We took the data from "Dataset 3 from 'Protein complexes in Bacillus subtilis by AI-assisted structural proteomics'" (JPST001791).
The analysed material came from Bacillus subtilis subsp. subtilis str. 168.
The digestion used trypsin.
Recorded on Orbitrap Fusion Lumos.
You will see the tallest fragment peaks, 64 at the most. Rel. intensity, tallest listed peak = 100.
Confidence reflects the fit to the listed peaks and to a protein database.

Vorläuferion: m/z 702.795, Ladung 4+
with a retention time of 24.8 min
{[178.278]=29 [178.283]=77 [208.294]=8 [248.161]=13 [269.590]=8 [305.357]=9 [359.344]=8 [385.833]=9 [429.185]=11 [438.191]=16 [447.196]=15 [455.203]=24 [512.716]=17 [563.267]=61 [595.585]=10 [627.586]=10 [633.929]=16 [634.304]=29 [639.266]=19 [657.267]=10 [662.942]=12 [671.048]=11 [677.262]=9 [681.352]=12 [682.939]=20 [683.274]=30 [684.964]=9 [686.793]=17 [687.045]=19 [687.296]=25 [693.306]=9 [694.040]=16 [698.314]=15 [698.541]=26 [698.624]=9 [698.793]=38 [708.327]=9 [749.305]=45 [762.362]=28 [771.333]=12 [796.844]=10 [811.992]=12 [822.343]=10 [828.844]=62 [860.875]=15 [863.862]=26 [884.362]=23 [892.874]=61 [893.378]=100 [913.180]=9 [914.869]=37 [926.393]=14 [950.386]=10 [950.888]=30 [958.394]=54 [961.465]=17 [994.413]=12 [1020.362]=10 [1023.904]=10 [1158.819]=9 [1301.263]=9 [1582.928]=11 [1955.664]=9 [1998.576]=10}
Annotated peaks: {"y2": 248.161, "y5": 563.267, "y6": 634.304, "y7": 762.362, "y8^2+": 455.203, "y13^2+": 771.333, "y14^2+": 828.844, "y15^2+": 892.874, "y15^3+": 595.585, "y16^2+": 958.394, "y16^3+": 639.266, "y17^3+": 662.942, "b8": 822.343, "b9": 893.378, "b9^2+": 447.196, "b10^2+": 512.716, "b16^2+": 914.869, "b17^2+": 950.386, "b17^3+": 633.929, "b18^2+": 1023.904, "b18^3+": 682.939, "b20^3+": 749.305, "y14-64^2+": 796.844, "y15-64^2+": 860.875, "y15-17^2+": 884.362, "y16-64^2+": 926.393, "b9-18^2+": 438.191, "p-64^4+": 686.793, "p-17^4+": 698.541, "b18^3+ iso1": 683.274, "p-64^4+ iso1": 687.045, "p-64^4+ iso2": 687.296, "p-17^4+ iso1": 698.793}
Interpretation: SDKTDSSTAMQDM(ox)REEAM(ox)QAADETK (90%)
Mods: oxidation on M13 and oxidation on M18; Elemental formula: C107H178N32O50S3; Calculated mass: 2807.1532 Da; Bond coverage: 11 of 24; From protein: Uncharacterized protein YtxH (ytxH, P40780); Position in protein: 101-125; Organism: Bacillus subtilis; Neutral mass: 2807.151 Da; Order taken from the database: S1-T8, M13-E16, A21-E23, T24-K25